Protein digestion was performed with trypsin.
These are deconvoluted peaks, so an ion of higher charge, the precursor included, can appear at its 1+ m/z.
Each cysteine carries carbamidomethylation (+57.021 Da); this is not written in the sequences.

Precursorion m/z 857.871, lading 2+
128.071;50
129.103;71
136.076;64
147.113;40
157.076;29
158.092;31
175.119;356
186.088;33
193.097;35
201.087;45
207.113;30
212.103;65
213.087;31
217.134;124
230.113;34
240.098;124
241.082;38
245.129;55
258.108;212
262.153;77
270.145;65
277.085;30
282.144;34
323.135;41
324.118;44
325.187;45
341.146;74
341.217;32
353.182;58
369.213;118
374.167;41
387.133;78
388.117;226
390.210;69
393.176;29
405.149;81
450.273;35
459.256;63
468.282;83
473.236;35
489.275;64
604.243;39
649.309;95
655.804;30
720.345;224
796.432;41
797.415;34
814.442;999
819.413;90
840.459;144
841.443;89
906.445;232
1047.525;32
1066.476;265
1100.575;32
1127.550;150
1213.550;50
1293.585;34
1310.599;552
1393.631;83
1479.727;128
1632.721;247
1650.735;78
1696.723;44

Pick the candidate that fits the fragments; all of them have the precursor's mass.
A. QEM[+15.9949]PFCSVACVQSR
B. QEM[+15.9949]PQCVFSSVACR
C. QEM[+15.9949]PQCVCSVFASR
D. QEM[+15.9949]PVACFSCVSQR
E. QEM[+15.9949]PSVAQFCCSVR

A
Matching the b and y ions to the spectrum gives 14 for A, 6 for B, 7 for C, 9 for D and 6 for E.

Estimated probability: 0.99
Identified fragments: y1-NH3+ (158.092), y1+ (175.119), PF-CO internal (217.134), a2+ (230.113), b2-H2O+ (240.098), b2-NH3+ (241.082), PF internal (245.129), b2+ (258.108), y2+ (262.153), EM[+15.9949] internal (277.085), b3-CH4SO+ (341.146), b3-H2O+ (387.133), b3-NH3+ (388.117), y3+ (390.210), b3+ (405.149), y4+ (489.275), y5+ (649.309), y11++ (655.804), y6+ (720.345), y7+ (819.413), y8+ (906.445), y9+ (1066.476), y10+ (1213.550), y11+ (1310.599), y12-CH4SO+ (1393.631)